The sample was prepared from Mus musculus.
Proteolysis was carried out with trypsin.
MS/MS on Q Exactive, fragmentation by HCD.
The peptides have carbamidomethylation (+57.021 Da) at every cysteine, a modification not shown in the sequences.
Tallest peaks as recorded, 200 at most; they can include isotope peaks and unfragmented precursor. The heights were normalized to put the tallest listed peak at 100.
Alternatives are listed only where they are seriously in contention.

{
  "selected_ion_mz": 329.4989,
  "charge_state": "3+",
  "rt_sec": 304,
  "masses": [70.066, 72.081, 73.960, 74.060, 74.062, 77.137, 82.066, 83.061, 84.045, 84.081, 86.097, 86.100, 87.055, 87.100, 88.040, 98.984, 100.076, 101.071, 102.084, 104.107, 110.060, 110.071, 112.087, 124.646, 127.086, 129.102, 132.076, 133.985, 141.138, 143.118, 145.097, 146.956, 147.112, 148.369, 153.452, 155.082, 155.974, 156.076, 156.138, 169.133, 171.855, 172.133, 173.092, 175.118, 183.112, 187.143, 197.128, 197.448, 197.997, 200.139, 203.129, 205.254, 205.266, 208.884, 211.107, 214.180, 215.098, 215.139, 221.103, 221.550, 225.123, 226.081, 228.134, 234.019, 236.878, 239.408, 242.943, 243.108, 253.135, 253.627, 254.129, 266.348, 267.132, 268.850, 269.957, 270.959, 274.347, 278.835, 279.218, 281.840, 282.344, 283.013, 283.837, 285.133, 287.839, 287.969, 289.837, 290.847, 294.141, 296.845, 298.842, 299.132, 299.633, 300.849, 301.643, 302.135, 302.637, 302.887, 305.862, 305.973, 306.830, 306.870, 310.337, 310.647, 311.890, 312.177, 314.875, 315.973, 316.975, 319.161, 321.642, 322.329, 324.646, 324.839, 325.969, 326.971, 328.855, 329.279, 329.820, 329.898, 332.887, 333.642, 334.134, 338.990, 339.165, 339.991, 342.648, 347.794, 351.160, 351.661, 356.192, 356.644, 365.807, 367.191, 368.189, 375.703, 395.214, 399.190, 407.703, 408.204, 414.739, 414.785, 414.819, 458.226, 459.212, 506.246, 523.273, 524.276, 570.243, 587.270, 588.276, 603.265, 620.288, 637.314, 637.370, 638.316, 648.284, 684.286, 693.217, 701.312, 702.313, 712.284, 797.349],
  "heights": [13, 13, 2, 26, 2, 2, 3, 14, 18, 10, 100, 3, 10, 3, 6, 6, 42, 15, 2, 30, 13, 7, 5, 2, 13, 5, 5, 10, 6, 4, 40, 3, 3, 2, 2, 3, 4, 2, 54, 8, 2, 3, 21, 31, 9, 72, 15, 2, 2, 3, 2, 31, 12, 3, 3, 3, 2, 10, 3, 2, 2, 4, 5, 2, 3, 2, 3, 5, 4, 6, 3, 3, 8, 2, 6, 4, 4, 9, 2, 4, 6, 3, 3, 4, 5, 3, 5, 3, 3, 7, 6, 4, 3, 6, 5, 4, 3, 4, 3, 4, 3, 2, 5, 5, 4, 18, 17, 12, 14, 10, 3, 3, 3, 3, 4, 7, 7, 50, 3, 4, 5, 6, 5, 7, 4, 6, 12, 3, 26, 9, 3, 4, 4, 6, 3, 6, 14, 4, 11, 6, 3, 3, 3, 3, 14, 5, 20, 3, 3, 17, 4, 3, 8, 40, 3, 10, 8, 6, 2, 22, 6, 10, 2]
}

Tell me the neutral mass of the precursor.
Multiplying (m/z − 1.00728) by 3 gives a neutral mass of 985.475 Da.

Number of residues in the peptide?
Its length is 8 residues.

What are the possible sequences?
ATLNQM(ox)HR
P(correct): 99%
Other contenders: n/a

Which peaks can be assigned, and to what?
- imm L/I, 86.097
- y5-CH4SO, 637.314
- a2, 145.097
- y1, 175.118
- y5++, 351.160
- imm T, 74.060
- y5, 701.312
- b2, 173.092
- y4-CH4SO, 523.273
- y2, 312.177
- imm Q-NH3, 84.045
- y4, 587.270
- imm Q, 101.071
- y3, 459.212
- y3-CH4SO, 395.214
- y5-NH3++, 342.648
- y6++, 407.703
- y5-CH4SO++, 319.161
- imm N, 87.055
- y5-CH4SO iso1, 638.316
- y5++ iso1, 351.661
- imm H, 110.071
- y6-CH4SO++, 375.703
- y5 iso1, 702.313
- y5-NH3, 684.286
- y6++ iso1, 408.204
- imm R-NH3, 112.087
- y6-NH3++, 399.190
- y4 iso1, 588.276
- imm L/I iso1, 87.100
- y4-NH3, 570.243
- y4++, 294.141
- internal-LNQ, 356.192
- y7++, 458.226
- y4-CH4SO iso1, 524.276
- b2-H2O, 155.082

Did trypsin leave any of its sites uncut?
Zero missed sites.

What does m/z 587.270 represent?
The signal at m/z 587.270 is annotated y4: the last 4 residues (QMHR), charge 1+.

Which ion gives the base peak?
The ion observed at m/z 86.097 is imm L/I. It represents the immonium ion of leucine or isoleucine.

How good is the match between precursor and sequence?
The m/z calculates to 329.4994, so the error is -1.5 ppm.